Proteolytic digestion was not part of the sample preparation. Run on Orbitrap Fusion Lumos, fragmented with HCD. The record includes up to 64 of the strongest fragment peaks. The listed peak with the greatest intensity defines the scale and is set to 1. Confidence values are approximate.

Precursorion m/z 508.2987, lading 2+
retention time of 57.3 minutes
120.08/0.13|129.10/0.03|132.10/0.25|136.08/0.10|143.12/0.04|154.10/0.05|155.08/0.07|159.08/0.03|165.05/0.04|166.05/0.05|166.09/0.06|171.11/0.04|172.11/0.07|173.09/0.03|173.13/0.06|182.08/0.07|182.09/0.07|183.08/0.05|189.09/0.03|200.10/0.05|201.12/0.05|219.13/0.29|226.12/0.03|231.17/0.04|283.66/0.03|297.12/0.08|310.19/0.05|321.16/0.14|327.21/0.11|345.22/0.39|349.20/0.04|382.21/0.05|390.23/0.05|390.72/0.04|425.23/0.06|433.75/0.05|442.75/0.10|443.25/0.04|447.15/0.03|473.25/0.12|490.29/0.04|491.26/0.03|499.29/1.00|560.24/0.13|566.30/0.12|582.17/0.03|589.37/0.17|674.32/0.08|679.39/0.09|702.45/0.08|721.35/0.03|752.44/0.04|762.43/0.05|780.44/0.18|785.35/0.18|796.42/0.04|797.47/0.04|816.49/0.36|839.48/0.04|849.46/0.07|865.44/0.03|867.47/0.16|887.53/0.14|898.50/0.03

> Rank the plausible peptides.
QANIRLTSL
Estimated probability: 99%

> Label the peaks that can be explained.
y1: 132.10
a2: 172.11
b2-H2O: 182.09
b2-NH3: 183.08
internal TS: 189.09
b2: 200.10
y2-H2O: 201.12
y2: 219.13
b5-NH3++: 283.66
b3-NH3: 297.12
b7-H2O++: 390.23
b7-NH3++: 390.72
b8-H2O++: 433.75
b8++: 442.75
parent-H2O++: 499.29
b5-NH3: 566.30
y5: 589.37
b6-NH3: 679.39
y6: 702.45
b7-NH3: 780.44
b7: 797.47
y7: 816.49
b8-NH3: 867.47
y8: 887.53

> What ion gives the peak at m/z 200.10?
The signal at m/z 200.10 corresponds to b2, namely the first 2 residues (QA), charge 1+.

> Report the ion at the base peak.
What appears at m/z 499.29 is parent-H2O++, namely the whole peptide after loss of water.

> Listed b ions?
b2, b7 and b8.

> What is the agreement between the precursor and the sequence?
Calculation gives m/z 508.2984, hence an error of +0.6 ppm.